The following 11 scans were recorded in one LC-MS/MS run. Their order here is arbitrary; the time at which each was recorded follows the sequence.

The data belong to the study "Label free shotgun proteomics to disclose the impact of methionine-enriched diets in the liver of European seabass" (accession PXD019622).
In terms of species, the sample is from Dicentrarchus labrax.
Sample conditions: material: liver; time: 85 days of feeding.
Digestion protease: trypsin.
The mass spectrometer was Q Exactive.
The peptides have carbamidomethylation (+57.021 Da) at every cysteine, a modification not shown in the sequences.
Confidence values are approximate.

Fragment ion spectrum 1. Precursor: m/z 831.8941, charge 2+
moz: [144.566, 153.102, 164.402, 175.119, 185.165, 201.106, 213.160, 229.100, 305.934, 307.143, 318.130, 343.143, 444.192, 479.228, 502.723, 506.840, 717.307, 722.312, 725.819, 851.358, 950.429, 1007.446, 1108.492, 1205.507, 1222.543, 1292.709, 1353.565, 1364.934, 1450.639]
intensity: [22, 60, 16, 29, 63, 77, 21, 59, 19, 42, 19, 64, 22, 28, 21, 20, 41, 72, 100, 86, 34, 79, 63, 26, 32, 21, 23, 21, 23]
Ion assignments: y2 (307.143) | y4 (479.228) | y7 (722.312) | y8 (851.358) | y9 (950.429) | y10 (1007.446) | y11 (1108.492) | y12 (1222.543) | y13 (1353.565) | y14 (1450.639) | y14(2+) (725.819) | b2 (213.160) | y12-17 (1205.507) | y14-17(2+) (717.307) | a2 (185.165) | int. PM-28 (201.106) | int. PM (229.100) | int. PMN (343.143) | int. PMNT (444.192)
Top candidate: VLPMNTGVEGGETACK
Reliability: 99%
RT (min): 49.1

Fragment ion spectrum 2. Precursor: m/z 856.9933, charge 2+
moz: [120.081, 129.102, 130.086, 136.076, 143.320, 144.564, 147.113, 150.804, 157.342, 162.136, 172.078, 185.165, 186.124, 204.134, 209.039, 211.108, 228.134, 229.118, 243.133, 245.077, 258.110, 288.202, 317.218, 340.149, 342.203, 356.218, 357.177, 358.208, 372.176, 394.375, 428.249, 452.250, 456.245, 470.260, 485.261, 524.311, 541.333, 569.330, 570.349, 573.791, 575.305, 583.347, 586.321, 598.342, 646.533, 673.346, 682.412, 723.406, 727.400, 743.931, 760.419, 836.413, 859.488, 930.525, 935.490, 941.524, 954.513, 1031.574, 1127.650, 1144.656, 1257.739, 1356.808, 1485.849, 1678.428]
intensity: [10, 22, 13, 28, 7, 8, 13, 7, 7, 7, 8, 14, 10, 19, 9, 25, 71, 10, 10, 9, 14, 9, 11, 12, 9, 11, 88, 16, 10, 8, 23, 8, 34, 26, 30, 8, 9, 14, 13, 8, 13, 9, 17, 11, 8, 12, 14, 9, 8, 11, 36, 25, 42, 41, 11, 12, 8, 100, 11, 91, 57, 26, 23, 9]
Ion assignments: y1 (147.113) | y2 (204.134) | y3 (317.218) | y5 (575.305) | y7 (760.419) | y8 (859.488) | y9 (930.525) | y10 (1031.574) | y11 (1144.656) | y12 (1257.739) | y13 (1356.808) | y14 (1485.849) | b2 (228.134) | b3 (357.177) | b4 (456.245) | b5 (569.330) | b6 (682.412) | y1-18 (129.102) | y1-17 (130.086) | y2-18 (186.124) | y4-18 (428.249) | b2-17 (211.108) | b3-17 (340.149) | a5 (541.333) | int. EV (229.118) | int. EL (243.133) | int. QE (258.110) | int. EVL (342.203) | int. EEL (372.176) | int. QEVL (470.260)
Top candidate: VQEVLLTAVGKEELGK
Reliability: 99%
RT (min): 77.1

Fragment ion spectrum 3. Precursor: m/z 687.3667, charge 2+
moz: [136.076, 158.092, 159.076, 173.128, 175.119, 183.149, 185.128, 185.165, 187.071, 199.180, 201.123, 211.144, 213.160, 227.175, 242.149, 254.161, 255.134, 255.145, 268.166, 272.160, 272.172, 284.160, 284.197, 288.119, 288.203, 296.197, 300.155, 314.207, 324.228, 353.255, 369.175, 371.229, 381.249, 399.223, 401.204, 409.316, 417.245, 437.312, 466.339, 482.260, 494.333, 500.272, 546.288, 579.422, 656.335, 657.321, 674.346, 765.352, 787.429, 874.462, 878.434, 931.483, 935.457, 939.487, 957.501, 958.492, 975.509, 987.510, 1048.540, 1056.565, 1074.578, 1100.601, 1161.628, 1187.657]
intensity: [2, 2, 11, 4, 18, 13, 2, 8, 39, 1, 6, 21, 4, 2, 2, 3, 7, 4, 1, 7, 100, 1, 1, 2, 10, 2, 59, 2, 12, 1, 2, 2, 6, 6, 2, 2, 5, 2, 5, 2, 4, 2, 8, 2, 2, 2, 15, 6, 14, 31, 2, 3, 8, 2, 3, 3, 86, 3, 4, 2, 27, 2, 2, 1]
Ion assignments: y1 (175.119) | y2 (288.203) | y3 (417.245) | y4 (546.288) | y5 (674.346) | y6 (787.429) | y7 (874.462) | y8 (975.509) | y9 (1074.578) | y10 (1187.657) | b2 (187.071) | b3 (300.155) | b4 (399.223) | b5 (500.272) | y1-17 (158.092) | y5-18 (656.335) | y5-17 (657.321) | y8-17 (958.492) | y9-18 (1056.565) | b5-18 (482.260) | a2 (159.076) | a3 (272.160) | a4 (371.229) | int. VT-28 (173.128) | int. AL (185.128) | int. LV-28 (185.165) | int. VT (201.123) | int. LV (213.160) | int. LQ (242.149) | int. ALV (284.197) | int. LVT-18 (296.197) | int. LVT (314.207)
Top candidate: DALVTSLQEELR
Reliability: 99%
RT (min): 109.6

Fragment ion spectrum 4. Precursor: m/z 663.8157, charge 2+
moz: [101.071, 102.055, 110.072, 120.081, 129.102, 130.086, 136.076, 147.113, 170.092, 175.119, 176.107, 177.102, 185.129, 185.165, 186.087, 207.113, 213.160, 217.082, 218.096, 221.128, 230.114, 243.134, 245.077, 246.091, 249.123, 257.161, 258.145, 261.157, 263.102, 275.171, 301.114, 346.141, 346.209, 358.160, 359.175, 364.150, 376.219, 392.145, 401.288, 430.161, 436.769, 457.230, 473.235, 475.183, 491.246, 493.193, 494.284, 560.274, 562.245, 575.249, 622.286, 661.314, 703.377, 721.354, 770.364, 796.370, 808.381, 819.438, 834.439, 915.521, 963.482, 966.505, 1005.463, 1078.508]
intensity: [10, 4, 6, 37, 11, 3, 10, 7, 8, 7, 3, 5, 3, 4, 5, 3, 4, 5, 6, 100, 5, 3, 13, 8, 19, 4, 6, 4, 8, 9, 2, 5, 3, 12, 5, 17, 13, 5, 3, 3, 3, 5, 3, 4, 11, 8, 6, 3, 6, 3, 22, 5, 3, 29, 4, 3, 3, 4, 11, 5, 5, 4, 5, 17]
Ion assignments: y1 (147.113) | y2 (275.171) | y3 (376.219) | y4 (491.246) | y5 (622.286) | y6 (721.354) | y7 (834.439) | y8 (963.482) | y9 (1078.508) | b2 (249.123) | b3 (364.150) | b4 (493.193) | y1-18 (129.102) | y1-17 (130.086) | y2-18 (257.161) | y2-17 (258.145) | y4-18 (473.235) | b3-18 (346.141) | b4-18 (475.183) | a2 (221.128) | int. IV-28 (185.165) | int. IV (213.160) | int. DT (217.082) | int. TQ (230.114) | int. EI (243.134) | int. DE (245.077) | int. FD (263.102) | int. DEI (358.160) | int. FDE (392.145) | int. DEIV (457.230) | immonium Q (101.071) | immonium E (102.055) | immonium F (120.081)
Top candidate: TFDEIVMDTQK
Reliability: 99%
RT (min): 77.8

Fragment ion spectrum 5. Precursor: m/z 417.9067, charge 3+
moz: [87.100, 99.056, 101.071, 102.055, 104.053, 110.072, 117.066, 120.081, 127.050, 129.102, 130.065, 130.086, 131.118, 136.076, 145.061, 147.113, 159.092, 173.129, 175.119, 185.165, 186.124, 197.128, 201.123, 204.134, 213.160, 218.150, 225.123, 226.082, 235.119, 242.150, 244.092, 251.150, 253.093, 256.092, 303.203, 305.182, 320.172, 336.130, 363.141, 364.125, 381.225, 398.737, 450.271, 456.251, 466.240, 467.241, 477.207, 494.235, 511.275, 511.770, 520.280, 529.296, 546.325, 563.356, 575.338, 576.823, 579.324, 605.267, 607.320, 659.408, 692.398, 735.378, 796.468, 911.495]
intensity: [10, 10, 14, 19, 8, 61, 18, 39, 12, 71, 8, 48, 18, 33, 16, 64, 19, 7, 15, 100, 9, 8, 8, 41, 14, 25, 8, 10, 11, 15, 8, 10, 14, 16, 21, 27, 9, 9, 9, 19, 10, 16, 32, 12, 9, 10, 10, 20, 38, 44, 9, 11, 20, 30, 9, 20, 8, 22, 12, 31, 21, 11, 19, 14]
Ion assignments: y1 (147.113) | y2 (218.150) | y3 (305.182) | y5 (546.325) | y6 (659.408) | y7 (796.468) | y7(2+) (398.737) | y8 (911.495) | y9(2+) (520.280) | y10(2+) (576.823) | b2 (213.160) | y1-18 (129.102) | y1-17 (130.086) | y2-17 (201.123) | y5-17 (529.296) | y9-18(2+) (511.275) | y9-17(2+) (511.770) | a2 (185.165) | int. LQ (242.150) | int. QD (244.092) | int. HL (251.150) | int. DH (253.093) | int. LQDH (494.235) | immonium Q (101.071) | immonium H (110.072)
Top candidate: VLQDHLQLSAK
Reliability: 99%
RT (min): 38.5

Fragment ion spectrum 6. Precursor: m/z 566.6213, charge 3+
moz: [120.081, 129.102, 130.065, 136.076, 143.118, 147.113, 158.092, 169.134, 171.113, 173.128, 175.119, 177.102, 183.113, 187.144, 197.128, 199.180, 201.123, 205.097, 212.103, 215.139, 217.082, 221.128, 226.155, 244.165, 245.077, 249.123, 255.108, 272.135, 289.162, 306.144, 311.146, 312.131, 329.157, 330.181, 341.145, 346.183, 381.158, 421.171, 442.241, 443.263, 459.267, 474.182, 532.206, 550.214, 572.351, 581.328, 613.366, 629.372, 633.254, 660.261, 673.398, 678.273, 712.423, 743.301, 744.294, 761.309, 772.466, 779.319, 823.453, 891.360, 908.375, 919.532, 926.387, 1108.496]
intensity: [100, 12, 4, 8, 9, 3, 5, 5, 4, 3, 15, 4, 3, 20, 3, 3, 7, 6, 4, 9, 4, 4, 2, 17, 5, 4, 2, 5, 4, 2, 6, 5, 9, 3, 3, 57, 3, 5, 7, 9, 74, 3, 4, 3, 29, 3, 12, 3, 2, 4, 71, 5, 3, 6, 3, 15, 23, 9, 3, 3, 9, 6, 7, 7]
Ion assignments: y1 (175.119) | y2 (289.162) | y3 (346.183) | y4 (459.267) | y5 (572.351) | y6 (673.398) | y7 (772.466) | y8 (919.532) | b2 (205.097) | b3 (306.144) | b4 (421.171) | b5 (550.214) | b6 (678.273) | b7 (779.319) | b8 (926.387) | y1-17 (158.092) | y2-17 (272.135) | y3-17 (329.157) | y4-17 (442.241) | b5-18 (532.206) | b6-18 (660.261) | b7-18 (761.309) | b8-18 (908.375) | b10-18 (1108.496) | a2 (177.102) | int. LG-28 (143.118) | int. LG (171.113) | int. VT-28 (173.128) | int. VT-18 (183.113) | int. TI-28 (187.144) | int. TI-18 (197.128) | int. VT (201.123) | int. TI (215.139) | int. TD (217.082) | int. TF-28 (221.128) | int. DE (245.077) | int. TF (249.123) | int. TDEQ (474.182) | immonium F (120.081)
Top candidate: FGTDEQTFVTILGNR
Reliability: 99%
RT (min): 117.9

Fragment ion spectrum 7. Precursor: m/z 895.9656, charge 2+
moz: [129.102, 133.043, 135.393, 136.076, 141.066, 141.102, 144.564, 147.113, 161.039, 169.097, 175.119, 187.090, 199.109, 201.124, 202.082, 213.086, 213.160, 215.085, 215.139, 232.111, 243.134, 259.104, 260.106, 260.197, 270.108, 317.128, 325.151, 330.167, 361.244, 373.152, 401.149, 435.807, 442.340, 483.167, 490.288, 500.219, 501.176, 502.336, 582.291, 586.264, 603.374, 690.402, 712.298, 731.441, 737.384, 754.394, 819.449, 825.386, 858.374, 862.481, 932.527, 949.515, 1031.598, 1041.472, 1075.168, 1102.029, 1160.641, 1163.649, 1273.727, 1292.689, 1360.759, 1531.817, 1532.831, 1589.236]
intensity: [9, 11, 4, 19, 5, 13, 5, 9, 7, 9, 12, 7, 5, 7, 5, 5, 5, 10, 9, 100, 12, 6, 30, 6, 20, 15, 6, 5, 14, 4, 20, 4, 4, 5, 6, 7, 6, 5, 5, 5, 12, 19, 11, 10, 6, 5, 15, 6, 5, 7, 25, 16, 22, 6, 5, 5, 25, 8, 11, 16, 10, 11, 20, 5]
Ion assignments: y1 (147.113) | y2 (260.197) | y3 (361.244) | y4 (490.288) | y5 (603.374) | y6 (690.402) | y7 (819.449) | y8 (932.527) | y9 (1031.598) | y10 (1160.641) | y11 (1273.727) | y12 (1360.759) | y14 (1531.817) | b2 (260.106) | b3 (317.128) | y1-18 (129.102) | b5-17 (501.176) | a1 (133.043) | a2 (232.111) | int. SL (201.124) | int. NS (202.082) | int. VI (213.160) | int. TL (215.139) | int. LE (243.134) | int. GNS (259.104) | int. SLE (330.167) | y14 13C (1532.831)
Top candidate: CVGNSLEVIESLETLK
Reliability: 99%
RT (min): 132.4

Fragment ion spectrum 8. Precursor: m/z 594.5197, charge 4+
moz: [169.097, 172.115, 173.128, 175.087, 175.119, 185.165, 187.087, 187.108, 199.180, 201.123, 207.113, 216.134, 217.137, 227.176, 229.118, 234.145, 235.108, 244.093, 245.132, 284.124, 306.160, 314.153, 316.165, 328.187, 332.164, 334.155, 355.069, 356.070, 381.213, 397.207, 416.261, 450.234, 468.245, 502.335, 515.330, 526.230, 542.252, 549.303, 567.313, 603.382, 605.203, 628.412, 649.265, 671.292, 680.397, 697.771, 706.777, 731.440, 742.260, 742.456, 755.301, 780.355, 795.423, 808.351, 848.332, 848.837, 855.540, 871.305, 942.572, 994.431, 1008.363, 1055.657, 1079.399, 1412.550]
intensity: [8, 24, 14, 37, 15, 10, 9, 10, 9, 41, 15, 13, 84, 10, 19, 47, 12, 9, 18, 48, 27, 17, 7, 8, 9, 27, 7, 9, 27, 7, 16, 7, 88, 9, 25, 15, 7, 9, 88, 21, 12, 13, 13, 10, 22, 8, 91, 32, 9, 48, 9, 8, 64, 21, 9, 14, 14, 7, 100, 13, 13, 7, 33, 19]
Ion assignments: y2 (234.145) | y3 (381.213) | y4 (468.245) | y5 (567.313) | y6 (680.397) | y7 (795.423) | b2 (334.155) | b4 (542.252) | b5 (671.292) | b6 (808.351) | b7 (994.431) | b8(2+) (526.230) | b10(2+) (649.265) | b11 (1412.550) | b11(2+) (706.777) | b12(2+) (755.301) | b14(2+) (848.332) | y2-18 (216.134) | y4-18 (450.234) | y5-18 (549.303) | b11-18(2+) (697.771) | a2 (306.160) | a6 (780.355) | int. PA (169.097) | int. VS (187.108) | int. DI-28 (201.123) | int. SF-28 (207.113) | int. DI (229.118) | int. SF (235.108) | int. DPA (284.124) | int. DIV (328.187) | int. PADI (397.207) | b14(2+) 13C (848.837)
Top candidate: FWAHEHWGMDDPADIVSFSK
Reliability: 99%
RT (min): 110.0

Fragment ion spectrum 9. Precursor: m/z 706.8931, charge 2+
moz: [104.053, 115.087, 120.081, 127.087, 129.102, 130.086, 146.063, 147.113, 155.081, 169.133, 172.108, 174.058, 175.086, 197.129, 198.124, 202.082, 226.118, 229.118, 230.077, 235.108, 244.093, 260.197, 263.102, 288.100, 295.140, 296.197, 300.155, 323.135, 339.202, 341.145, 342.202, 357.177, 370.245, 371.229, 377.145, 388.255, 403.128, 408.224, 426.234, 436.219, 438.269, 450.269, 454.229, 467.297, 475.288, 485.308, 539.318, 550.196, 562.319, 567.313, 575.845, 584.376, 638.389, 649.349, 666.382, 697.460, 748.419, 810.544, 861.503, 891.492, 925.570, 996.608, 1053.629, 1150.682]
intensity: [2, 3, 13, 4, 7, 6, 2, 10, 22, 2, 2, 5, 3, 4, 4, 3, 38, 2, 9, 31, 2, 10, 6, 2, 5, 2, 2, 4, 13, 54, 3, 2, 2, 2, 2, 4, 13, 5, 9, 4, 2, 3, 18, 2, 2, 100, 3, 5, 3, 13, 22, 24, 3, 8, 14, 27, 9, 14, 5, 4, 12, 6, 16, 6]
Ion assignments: y1 (147.113) | y2 (260.197) | y3 (388.255) | y4 (485.308) | y5 (584.376) | y6 (697.460) | y7 (810.544) | y8 (925.570) | y9 (996.608) | y10 (1053.629) | y11 (1150.682) | y11(2+) (575.845) | b2 (263.102) | y1-18 (129.102) | y1-17 (130.086) | y3-18 (370.245) | y3-17 (371.229) | y4-18 (467.297) | a2 (235.108) | int. PG-28 (127.087) | int. PG (155.081) | int. VP-28 (169.133) | int. VP (197.129) | int. PQ-28 (198.124) | int. PQ (226.118) | int. DI (229.118) | int. GAD (244.093) | int. ADI (300.155) | int. PQI (339.202) | int. PGAD (341.145) | int. DII (342.202) | int. GADI (357.177) | int. IVPQ (438.269) | int. PGADI (454.229) | int. PGADII (567.313) | immonium F (120.081)
Top candidate: DFPGADIIVPQIK
Reliability: 99%
RT (min): 127.6

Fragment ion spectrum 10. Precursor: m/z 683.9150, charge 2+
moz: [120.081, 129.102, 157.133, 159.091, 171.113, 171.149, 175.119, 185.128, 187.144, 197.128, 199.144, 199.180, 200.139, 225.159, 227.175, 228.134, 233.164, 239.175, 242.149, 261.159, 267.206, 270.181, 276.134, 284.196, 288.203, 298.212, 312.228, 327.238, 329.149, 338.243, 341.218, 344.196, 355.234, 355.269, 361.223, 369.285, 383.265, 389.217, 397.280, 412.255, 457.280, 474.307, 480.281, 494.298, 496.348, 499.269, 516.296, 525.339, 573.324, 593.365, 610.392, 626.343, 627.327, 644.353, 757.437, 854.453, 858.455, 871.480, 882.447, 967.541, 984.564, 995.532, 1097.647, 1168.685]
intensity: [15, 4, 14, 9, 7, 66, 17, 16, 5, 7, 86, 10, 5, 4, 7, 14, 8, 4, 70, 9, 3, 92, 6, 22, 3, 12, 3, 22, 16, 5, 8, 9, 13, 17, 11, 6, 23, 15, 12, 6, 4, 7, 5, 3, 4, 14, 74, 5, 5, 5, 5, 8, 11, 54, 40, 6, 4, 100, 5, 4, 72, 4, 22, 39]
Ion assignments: y1 (175.119) | y2 (288.203) | y4 (516.296) | y5 (644.353) | y6 (757.437) | y7 (871.480) | y8 (984.564) | y9 (1097.647) | y10 (1168.685) | b2 (199.144) | b3 (270.181) | b4 (383.265) | b5 (496.348) | b6 (610.392) | y4-17 (499.269) | y5-17 (627.327) | y7-17 (854.453) | y8-17 (967.541) | b6-17 (593.365) | a2 (171.149) | a4 (355.269) | int. AL-28 (157.133) | int. VA (171.113) | int. AL (185.128) | int. LL-28 (199.180) | int. LN-28 (200.139) | int. LL (227.175) | int. LN (228.134) | int. IQ (242.149) | int. VAL (284.196) | int. ALL (298.212) | int. LLN (341.218) | int. VALL (397.280) | int. ALLN (412.255)
Top candidate: VVALLNIQPMLR
Reliability: 99%
RT (min): 121.1

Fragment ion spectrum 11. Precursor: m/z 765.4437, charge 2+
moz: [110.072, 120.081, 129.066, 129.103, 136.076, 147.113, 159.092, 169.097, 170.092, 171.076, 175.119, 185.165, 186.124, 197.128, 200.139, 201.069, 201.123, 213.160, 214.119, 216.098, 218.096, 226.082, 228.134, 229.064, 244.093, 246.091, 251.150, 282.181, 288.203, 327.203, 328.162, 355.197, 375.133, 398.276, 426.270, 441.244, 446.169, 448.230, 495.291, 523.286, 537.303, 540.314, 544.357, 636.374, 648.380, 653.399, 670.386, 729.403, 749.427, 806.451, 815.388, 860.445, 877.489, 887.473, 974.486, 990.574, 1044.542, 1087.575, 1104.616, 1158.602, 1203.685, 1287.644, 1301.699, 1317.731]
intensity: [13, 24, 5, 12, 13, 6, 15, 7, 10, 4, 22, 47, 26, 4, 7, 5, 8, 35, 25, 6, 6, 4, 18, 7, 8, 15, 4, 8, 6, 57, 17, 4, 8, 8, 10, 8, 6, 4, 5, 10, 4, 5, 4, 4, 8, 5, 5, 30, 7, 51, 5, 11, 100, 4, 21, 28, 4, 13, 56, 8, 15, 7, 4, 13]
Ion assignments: y1 (175.119) | y2 (288.203) | y5 (648.380) | y6 (749.427) | y7 (806.451) | y8 (877.489) | y9 (990.574) | y10 (1104.616) | y11 (1203.685) | y12 (1317.731) | b2 (213.160) | b3 (327.203) | b4 (426.270) | b5 (540.314) | b6 (653.399) | b5-17 (523.286) | b6-17 (636.374) | a2 (185.165) | a4 (398.276) | int. AG (129.066) | int. NV-28 (186.124) | int. IN-28 (200.139) | int. NV (214.119) | int. IN (228.134) | int. NVN (328.162) | int. INVN (441.244) | immonium F (120.081)
Top candidate: VINVNIAGTFNVIR
Reliability: 99%
RT (min): 115.0